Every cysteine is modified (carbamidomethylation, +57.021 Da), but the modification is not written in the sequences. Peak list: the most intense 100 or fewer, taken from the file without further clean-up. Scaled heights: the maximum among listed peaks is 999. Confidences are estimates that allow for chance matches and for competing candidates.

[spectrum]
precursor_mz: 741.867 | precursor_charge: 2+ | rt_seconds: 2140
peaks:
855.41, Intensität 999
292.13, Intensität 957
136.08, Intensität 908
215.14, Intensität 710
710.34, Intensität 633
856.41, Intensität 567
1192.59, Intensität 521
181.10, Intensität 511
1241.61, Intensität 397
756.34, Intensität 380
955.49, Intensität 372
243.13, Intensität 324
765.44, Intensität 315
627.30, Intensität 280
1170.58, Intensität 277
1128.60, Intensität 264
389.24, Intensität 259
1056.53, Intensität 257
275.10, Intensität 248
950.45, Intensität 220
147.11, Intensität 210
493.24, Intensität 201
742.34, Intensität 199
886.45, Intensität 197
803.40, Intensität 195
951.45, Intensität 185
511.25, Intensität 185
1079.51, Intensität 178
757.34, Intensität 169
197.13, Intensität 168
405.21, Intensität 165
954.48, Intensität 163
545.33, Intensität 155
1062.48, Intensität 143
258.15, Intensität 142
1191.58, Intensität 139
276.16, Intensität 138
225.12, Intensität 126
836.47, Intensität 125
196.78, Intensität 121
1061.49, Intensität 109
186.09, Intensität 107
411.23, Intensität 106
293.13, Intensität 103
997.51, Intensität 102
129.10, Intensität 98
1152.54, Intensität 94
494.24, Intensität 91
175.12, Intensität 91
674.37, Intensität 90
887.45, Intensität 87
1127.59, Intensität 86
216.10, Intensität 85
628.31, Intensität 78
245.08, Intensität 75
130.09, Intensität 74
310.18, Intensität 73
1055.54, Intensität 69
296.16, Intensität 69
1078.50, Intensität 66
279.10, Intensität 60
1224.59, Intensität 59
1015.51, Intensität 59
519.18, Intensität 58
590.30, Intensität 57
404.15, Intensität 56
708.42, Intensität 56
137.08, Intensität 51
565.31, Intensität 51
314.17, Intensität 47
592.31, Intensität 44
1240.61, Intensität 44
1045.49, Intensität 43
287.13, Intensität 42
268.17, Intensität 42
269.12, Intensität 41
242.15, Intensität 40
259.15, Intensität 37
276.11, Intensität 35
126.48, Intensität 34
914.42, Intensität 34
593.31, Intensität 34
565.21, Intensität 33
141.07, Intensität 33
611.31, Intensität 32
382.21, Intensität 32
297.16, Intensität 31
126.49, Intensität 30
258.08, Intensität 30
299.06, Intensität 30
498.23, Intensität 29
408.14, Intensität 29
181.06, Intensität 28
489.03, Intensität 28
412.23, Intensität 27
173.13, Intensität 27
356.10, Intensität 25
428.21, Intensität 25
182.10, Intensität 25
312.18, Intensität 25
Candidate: ELANTVVESETYK (99%)
Modified residues: none; Explained intensity: 37%; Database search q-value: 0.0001; Protein match: PH domain-containing protein (SMACR_00211, A0A8S9A1B3); Protein positions: 209-221; Taxon: Sordaria macrospora; Residues whose order the peaks leave open: E1-L2, S9-E10
Peak assignments: 147.11 = y1 +K; 310.18 = y2 +Y; 411.23 = y3 +T; 627.30 = y5 +SE; 756.34 = y6 +E; 855.41 = y7 +V; 954.48 = y8 +V; 1055.54 = y9 +T; 1240.61 = y11 +AN; 243.13 = b2 +EL; 314.17 = b3 +A; 428.21 = b4 +N; 129.10 = y1-H2O; 130.09 = y1-NH3; 1152.54 = y10-NH3; 225.12 = b2-H2O; 296.16 = b3-H2O; 511.25 = b5-H2O; 611.31 = b6-NH3; 215.14 = a2; 269.12 = internal ANT-H2O; 287.13 = internal ANT; 136.08 = immonium Y; 137.08 = immonium Y isotope; 628.31 = y5 isotope; 757.34 = y6 isotope; 856.41 = y7 isotope

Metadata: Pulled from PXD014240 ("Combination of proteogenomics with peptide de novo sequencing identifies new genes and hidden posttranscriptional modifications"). Sample origin: Sordaria macrospora. Sample conditions: strain: R19027 (wild type); genotype: wild type; genome: PRJNA391581; material: mycelium; time: 7 days; medium: BMM liquid medium; method: trypsin digestion, pH 8. The proteins had been digested by trypsin.